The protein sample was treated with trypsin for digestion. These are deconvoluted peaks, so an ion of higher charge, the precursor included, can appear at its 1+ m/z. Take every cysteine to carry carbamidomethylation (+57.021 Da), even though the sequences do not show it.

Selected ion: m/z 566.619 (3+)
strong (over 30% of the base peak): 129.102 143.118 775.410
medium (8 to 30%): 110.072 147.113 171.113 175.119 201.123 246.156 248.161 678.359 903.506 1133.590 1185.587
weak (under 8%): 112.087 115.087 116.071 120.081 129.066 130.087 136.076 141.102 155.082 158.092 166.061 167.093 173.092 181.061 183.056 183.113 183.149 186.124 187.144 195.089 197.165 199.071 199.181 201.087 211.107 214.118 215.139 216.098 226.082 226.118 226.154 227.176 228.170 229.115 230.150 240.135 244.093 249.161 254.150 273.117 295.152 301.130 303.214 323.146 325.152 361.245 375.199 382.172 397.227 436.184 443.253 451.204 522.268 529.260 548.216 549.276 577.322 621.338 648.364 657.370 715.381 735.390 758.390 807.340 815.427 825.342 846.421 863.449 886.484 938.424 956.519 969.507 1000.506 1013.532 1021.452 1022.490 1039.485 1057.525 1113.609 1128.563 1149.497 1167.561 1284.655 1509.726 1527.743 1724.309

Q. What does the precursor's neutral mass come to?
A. The calculation (m/z − 1.00728) × 3 returns 1696.835 Da.

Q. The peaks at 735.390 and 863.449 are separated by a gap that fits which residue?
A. The gap equals 128.059 and corresponds to glutamine (Q), which has a residue mass of 128.059.

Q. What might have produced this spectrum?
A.
1) GIENVGAGHQSASEITK | very strong

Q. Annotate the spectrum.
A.
147.113,y1 +K
248.161,y2 +T
361.245,y3 +I
577.322,y5 +SE
735.390,y7 +SA
863.449,y8 +Q
1000.506,y9 +H
1057.525,y10 +G
1128.563,y11 +A
1185.587,y12 +G
1284.655,y13 +V
1527.743,y15 +EN
171.113,b2 +GI
129.102,y1-H2O
130.087,y1-NH3
230.150,y2-H2O
116.071,y2-NH3++
846.421,y8-NH3
1509.726,y15-H2O
143.118,a2
323.146,int(GHQ)
110.072,H immonium

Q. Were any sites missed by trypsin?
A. There are none.

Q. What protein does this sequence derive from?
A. SFRICE_003667 (SFRICE_003667, A0A2H1V2D5, Spodoptera frugiperda), residues 76 to 92 (other genes whose proteins hold it: 1).